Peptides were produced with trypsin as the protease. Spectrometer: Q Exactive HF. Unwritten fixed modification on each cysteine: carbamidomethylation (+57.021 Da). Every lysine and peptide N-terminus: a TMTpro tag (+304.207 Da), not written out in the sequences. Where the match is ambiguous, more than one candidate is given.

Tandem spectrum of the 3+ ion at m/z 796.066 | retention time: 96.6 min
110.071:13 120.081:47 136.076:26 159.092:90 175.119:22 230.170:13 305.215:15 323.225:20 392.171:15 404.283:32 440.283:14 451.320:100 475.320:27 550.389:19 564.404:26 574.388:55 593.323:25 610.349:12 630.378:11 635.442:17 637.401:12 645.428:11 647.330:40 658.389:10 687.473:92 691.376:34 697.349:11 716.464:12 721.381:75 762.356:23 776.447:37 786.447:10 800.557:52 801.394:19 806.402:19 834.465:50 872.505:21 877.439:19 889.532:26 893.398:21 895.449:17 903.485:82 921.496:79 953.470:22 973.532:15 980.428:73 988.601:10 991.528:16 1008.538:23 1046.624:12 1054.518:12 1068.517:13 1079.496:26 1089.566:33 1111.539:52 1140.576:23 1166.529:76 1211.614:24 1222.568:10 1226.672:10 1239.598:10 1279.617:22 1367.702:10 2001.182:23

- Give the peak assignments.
  y1: 175.12
y3: 392.17
y6: 647.33
y7: 762.36
y8: 893.40
y9: 980.43
y10: 1079.50
y11: 1166.53
y12: 1279.62
b3: 593.32
b4: 721.38
b5: 834.47
b6: 921.50
b6-18: 903.49
b7-18: 1089.57
imm W: 159.09
cleaved tag: 305.22

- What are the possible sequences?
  {"SSNQLSWLSVSMDAALGCR": "high, 99%"}

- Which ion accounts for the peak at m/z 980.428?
  m/z 980.428 represents y9, namely the last 9 residues (SMDAALGCR), charge 1+.